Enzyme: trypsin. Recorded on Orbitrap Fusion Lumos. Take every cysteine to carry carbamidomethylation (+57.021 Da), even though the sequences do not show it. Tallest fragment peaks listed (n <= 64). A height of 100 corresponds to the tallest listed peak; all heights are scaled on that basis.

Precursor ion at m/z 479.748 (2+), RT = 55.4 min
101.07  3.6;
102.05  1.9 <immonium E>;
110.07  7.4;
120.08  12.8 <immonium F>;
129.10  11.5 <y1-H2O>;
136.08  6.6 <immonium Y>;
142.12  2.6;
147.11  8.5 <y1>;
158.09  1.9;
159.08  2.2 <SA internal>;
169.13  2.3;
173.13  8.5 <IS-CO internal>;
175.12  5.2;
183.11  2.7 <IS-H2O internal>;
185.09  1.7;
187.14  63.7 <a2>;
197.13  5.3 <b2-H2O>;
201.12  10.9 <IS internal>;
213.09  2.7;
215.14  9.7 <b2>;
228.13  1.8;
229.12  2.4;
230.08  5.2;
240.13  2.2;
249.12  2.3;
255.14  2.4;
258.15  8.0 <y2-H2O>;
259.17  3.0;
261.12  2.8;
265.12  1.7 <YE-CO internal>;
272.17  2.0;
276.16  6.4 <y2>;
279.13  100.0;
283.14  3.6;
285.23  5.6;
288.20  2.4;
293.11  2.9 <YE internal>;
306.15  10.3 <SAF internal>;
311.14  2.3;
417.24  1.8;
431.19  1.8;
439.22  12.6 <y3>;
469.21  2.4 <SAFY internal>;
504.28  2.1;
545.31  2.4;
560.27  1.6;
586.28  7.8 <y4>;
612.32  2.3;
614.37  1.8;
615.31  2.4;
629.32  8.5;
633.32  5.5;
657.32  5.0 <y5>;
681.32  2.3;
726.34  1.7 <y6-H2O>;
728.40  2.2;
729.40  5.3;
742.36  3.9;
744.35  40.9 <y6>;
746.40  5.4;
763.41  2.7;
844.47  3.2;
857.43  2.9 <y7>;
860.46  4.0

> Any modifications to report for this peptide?
No reportable modification.

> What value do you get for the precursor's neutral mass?
By the relation M = (m/z − 1.00728) × 2, M is 957.481 Da.

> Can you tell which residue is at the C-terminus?
Lysine, written K.

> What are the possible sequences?
TISAFYEK, 99%